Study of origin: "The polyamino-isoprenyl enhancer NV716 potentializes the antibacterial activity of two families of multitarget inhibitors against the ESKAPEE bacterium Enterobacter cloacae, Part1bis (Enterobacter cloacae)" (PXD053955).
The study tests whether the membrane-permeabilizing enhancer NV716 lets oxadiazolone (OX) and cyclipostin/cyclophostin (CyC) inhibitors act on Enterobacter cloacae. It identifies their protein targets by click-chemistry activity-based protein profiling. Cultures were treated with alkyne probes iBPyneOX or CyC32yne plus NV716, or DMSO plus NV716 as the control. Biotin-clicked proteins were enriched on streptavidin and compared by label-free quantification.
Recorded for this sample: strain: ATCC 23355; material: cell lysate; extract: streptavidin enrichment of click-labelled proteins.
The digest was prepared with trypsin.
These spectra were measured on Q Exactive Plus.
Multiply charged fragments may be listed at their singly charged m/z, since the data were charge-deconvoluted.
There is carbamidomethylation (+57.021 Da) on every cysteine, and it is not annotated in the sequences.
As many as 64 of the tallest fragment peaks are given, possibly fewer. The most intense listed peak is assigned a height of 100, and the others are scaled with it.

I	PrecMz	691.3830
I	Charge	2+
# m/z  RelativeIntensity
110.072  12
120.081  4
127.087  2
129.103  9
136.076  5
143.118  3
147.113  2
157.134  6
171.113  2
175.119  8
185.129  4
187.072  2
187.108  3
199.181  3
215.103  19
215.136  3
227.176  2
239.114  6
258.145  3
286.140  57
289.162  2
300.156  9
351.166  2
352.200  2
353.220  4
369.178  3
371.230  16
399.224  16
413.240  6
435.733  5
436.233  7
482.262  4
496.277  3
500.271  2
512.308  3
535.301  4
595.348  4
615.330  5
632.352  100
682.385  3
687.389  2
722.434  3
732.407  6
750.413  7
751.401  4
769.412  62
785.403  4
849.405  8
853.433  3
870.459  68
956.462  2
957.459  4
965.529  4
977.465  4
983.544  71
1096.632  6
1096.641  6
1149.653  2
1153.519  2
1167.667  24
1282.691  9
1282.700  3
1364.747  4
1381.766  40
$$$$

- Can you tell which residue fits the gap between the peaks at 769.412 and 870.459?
  gap=101.047; residue=threonine (T); residue mass=101.048

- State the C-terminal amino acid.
  Arginine, symbol R.

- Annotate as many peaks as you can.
  - y1, 175.12
- y2, 289.16
- y3, 436.23
- y4, 535.30
- y5, 632.35
- y6, 769.41
- y7, 870.46
- y7^2+, 435.73
- y8, 983.54
- y9, 1096.63
- y10, 1167.67
- y11, 1282.69
- b2, 215.10
- b3, 286.14
- b4, 399.22
- b5, 512.31
- b7, 750.41
- y5-17, 615.33
- y7-17, 853.43
- y8-18, 965.53
- y10-18, 1149.65
- b6-18, 595.35
- b7-18, 732.41
- a2, 187.11
- a3, 258.15
- a4, 371.23
- parent-18^2+, 682.39
- parent, 1381.77
- AI-28 internal, 157.13
- AI internal, 185.13
- DA internal, 187.07
- IL-28 internal, 199.18
- IL internal, 227.18
- TH internal, 239.11
- DAI internal, 300.16
- LTH internal, 352.20
- DAIL internal, 413.24
- imm H, 110.07
- imm F, 120.08

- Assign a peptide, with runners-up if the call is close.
  VDAILTHPVFNR (99%)

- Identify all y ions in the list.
  y1, y2, y3, y4, y5, y6, y7, y8, y9, y10 and y11.

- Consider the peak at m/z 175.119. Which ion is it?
  m/z 175.119 corresponds to y1, i.e. the last residue (R), charge 1+.

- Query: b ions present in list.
  b2, b3, b4, b5 and b7.

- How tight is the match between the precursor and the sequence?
  Error in ppm: 0.0 (calculated m/z 691.3830).